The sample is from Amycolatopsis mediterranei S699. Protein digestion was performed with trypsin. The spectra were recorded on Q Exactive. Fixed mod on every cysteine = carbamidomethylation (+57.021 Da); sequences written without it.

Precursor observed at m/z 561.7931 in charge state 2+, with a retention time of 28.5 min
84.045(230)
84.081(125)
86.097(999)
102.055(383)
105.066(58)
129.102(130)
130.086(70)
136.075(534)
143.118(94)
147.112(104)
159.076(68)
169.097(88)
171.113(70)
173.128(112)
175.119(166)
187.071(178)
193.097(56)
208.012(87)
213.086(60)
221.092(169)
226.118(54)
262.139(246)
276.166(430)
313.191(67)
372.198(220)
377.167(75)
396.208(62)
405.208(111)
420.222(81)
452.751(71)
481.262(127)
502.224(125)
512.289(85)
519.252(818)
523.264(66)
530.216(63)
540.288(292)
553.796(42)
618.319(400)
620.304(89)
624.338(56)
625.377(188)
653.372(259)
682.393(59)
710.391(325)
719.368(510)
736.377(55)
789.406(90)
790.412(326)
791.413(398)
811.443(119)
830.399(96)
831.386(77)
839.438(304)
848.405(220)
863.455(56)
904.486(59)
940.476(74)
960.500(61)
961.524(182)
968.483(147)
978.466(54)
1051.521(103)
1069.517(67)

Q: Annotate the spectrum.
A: 147.112 = y(1), 262.139 = y(2), 377.167 = y(3), 789.406 = y(7), 221.092 = b(2), 618.319 = b(6), 129.102 = y(1)-H2O, 130.086 = y(1)-NH3, 193.097 = a(2), 84.081 = K-NH3 immonium, 86.097 = L/I immonium, 136.075 = Y immonium

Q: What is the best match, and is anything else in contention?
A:
1. YGIGLNKDDK: 99%

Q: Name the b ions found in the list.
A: b2 and b6.

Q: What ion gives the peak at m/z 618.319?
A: For m/z 618.319, the assignment is b(6): the first 6 residues (YGIGLN), charge 1+.

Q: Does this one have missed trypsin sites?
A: missed=1; after K7.

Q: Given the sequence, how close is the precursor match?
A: The expected m/z is 561.7931, making the error 0.0 ppm.